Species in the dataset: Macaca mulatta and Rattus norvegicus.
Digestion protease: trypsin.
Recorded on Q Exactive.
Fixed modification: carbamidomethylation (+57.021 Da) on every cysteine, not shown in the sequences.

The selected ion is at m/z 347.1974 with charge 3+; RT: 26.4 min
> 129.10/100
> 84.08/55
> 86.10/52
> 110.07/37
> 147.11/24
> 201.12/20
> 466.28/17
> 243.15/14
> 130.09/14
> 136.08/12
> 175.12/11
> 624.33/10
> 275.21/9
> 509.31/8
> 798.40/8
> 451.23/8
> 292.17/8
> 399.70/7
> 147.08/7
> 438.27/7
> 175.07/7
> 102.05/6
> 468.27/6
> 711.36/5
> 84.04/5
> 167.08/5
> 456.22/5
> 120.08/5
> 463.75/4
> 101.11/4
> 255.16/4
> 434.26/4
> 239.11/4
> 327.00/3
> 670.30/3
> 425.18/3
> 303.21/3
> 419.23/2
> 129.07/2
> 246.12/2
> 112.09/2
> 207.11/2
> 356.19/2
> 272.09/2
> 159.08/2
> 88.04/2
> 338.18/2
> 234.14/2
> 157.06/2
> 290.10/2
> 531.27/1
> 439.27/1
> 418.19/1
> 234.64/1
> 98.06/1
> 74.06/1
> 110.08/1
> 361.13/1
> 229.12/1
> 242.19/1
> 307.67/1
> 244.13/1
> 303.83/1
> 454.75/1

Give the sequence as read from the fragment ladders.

The precursor has m/z 347.1974 and charge 3+, which gives a neutral mass of 1038.570 Da.

y series, read from the C-terminus, beginning at water plus a proton (19.018):
y1 147.11: +128.09 = K
y2 275.21: +128.10 = K
y3 438.27: +163.06 = Y
y4 509.31: +71.04 = A
y5 624.33: +115.02 = D
y6 711.36: +87.03 = S
y7 798.40: +87.04 = S
Last y ion to MH+: 241.18 = a gap that could be K + L/I

b series, N-terminal residue first, counted from a proton (1.007):
b2 242.19: +241.18 = a gap that could be K + L/I
b 531.27: +289.08 = a gap that could be C(+57.02) + E

That gives <241.18>SSDAYKK; these steps do not settle the rest.

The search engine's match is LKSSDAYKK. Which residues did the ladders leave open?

241.18 = LK (calculated 241.179)
Peptide mass: 1038.571 Da (calculated).

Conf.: 99%
Assigned peaks: 129.10 is y1-H2O+, 84.08 is immonium K-NH3, 86.10 is immonium L/I, 147.11 is y1+, 130.09 is y1-NH3+, 136.08 is immonium Y, 624.33 is y5+, 275.21 is y2+, 509.31 is y4+, 798.40 is y7+, 399.70 is y7++, 438.27 is y3+, 711.36 is y6+, 463.75 is y8++, 101.11 is immonium K, 255.16 is y4++, 356.19 is y6++, 272.09 is int. SSD-H2O, 88.04 is immonium D, 290.10 is int. SSD, 531.27 is b5+, 418.19 is int. KSSD, 74.06 is y1++, 361.13 is int. SSDA, 242.19 is b2+, 454.75 is y8-H2O++